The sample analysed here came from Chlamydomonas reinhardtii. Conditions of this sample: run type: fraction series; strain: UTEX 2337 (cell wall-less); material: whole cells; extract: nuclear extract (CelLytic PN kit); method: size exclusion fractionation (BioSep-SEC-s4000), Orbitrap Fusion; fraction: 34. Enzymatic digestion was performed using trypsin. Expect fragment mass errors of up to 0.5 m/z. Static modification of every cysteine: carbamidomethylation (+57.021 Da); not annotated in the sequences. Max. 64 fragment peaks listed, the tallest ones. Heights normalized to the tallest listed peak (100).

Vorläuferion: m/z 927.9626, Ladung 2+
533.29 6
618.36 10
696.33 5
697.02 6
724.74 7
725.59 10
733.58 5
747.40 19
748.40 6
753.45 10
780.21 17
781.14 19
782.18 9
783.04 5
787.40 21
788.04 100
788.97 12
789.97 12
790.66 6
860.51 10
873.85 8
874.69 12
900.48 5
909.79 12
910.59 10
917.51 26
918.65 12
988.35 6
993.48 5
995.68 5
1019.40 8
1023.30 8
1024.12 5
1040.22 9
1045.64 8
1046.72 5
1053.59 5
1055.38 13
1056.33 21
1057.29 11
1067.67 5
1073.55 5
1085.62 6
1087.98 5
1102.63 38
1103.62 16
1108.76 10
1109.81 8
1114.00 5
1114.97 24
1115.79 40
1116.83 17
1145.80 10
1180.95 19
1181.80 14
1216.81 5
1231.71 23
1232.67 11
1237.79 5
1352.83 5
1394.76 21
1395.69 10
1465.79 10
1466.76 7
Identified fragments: 618.36 [y5], 733.58 [y13^2], 747.40 [y6], 748.40 [y6 isotope], 753.45 [b6], 781.14 [y14-H2O^2], 789.97 [y14^2], 860.51 [y7], 900.48 [y8-NH3], 917.51 [y8], 918.65 [y8 isotope], 995.68 [b9], 1045.64 [y9], 1046.72 [y9 isotope], 1085.62 [y10-NH3], 1102.63 [y10], 1103.62 [y10 isotope], 1108.76 [b10], 1109.81 [b10 isotope], 1231.71 [y11], 1232.67 [y11 isotope], 1237.79 [b11], 1352.83 [b12], 1394.76 [y12], 1395.69 [y12 isotope], 1465.79 [y13], 1466.76 [b13]
Likeliest peptide: YLLAYEGQGLEDNTLR, 99%
Elemental formula: C82H127N21O28 | Precursor error: -2.9 ppm | Bonds covered: 12 of 15 | Protein: Pherophorin domain-containing protein (CHLRE_06g308050v5, A0A2K3DRG8) | Location: 194-209 | Precursor neutral mass: 1853.911 Da | Cleavage: one end was not made by the enzyme | Order not shown by the fragments: Y1-L2, T14-R16